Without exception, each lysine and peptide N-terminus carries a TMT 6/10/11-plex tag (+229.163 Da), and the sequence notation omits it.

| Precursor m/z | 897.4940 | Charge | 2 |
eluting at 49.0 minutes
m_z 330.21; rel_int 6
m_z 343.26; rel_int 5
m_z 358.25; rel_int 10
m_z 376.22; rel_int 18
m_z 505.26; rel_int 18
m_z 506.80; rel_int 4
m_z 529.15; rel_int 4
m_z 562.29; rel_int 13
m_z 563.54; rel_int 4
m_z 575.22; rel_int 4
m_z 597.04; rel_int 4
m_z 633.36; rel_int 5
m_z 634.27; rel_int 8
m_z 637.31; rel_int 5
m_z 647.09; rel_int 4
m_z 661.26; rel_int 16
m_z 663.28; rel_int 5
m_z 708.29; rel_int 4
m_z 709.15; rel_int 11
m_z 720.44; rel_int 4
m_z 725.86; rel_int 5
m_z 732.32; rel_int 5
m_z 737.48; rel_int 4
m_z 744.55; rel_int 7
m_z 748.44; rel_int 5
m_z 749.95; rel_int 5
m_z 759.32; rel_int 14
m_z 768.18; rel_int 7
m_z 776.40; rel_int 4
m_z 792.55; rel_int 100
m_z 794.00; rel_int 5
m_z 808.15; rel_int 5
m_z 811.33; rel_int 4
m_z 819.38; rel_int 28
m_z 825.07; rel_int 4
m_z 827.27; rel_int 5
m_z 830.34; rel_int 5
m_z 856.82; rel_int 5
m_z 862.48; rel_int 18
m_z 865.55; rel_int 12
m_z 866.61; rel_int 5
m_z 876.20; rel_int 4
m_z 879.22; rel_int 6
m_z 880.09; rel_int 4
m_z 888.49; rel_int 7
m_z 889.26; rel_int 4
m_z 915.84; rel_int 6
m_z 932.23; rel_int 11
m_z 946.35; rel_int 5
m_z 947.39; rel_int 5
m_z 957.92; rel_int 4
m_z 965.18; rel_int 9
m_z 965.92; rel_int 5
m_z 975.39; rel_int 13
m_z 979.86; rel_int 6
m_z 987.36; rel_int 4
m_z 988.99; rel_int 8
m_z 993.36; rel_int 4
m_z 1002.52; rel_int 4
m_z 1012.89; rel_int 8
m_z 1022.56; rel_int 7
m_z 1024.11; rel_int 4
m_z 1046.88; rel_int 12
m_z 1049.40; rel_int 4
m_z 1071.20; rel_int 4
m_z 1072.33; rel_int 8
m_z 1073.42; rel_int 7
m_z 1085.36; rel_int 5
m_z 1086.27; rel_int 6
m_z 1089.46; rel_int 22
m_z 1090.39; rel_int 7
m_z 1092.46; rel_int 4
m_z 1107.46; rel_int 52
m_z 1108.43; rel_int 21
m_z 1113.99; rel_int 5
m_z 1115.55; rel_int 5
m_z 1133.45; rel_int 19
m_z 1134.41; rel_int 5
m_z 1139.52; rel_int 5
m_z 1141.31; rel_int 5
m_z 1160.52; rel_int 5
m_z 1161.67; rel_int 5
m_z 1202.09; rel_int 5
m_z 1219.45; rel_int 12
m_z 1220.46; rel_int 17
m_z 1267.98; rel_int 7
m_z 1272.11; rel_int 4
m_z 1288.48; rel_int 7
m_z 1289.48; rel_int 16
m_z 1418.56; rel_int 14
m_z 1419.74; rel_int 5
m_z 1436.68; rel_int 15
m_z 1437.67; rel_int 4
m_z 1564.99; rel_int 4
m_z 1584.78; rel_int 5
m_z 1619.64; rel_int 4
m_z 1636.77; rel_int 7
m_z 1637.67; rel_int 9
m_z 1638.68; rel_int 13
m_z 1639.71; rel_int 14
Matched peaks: 376.22 y1, 634.27 y3, 819.38 y5, 932.23 y6, 1133.45 y8, 1436.68 y11, 358.25 b1, 562.29 b3, 661.26 b4, 748.44 b5, 862.48 b6, 975.39 b7, 1160.52 b9, 1418.56 b11, 1115.55 y8-H2O, 330.21 a1, 633.36 a4, 720.44 a5, 505.26 y2 or b2, 1289.48 y10 or b10, 1134.41 y8 iso1, 1437.67 y11 iso1
Proposed sequence: QFGVSNLGQEEK
Assignment confidence: near certain, 99%
Modified residues: only the fixed ones
Molecular formula: C73[13C]8H130N18[15N]2O25
Precursor error: +0.5 ppm
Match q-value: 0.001
Source protein: Nuclear pore complex protein Nup153 (NUP153, P49790)
Observed mass: 1792.973 Da
Specificity: one end was not made by the enzyme

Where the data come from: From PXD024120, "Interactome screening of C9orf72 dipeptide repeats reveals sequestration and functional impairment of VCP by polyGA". The origin of the sample is Homo sapiens. Conditions of this sample: strain: HEK293T; material: cells; extract: streptavidin pull-down of biotinylated proteins; mixed conditions: BioID2 alone, BioID2-polyGP, -polyGA, -polyPA, -polyGR, -polyPR, pools. Proteins were digested with trypsin. Spectra from Orbitrap Fusion Lumos, fragmentation method CID. Expect fragment mass errors of up to 0.5 m/z.